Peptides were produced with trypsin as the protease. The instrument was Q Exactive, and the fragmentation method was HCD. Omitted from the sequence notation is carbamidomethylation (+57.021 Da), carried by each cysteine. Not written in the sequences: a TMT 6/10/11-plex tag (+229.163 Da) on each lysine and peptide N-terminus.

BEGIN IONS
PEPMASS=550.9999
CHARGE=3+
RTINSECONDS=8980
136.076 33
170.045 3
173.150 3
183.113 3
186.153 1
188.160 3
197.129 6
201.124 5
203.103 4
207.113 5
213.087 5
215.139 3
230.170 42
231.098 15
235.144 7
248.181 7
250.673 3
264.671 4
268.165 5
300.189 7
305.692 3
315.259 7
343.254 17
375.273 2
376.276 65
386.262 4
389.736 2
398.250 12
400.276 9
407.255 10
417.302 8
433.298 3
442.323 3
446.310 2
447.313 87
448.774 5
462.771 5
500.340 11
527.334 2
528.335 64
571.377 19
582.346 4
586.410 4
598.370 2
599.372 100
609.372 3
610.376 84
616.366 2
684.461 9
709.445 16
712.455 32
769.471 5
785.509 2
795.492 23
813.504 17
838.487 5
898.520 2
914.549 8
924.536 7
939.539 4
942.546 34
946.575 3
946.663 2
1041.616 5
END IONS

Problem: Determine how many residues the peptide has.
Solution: 11 residues long.

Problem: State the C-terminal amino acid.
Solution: Lysine (K).

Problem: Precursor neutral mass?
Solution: 1649.978 Da, i.e. (m/z − 1.00728) × 3.

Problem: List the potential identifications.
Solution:
1. LGQALTEVYAK [0.99]

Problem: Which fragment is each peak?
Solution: Imm-Y (136.076); int LT-H2O (197.129); int TE-CO (203.103); int TE-H2O (213.087); int LT (215.139); intact tag (230.170); int TE (231.098); y3²⁺ (305.692); a1 (315.259); b1 (343.254); y1 (376.276); b2 (400.276); y2 (447.313); a3 (500.340); b3 (528.335); a4 (571.377); b4-NH3 (582.346); b4 (599.372); y3 (610.376); a5 (684.461); y4 (709.445); b5 (712.455); a6 (785.509); b6-H2O (795.492); b6 (813.504); y5 (838.487); a7 (914.549); b7-H2O (924.536); y6 (939.539); b7 (942.546); b8 (1041.616)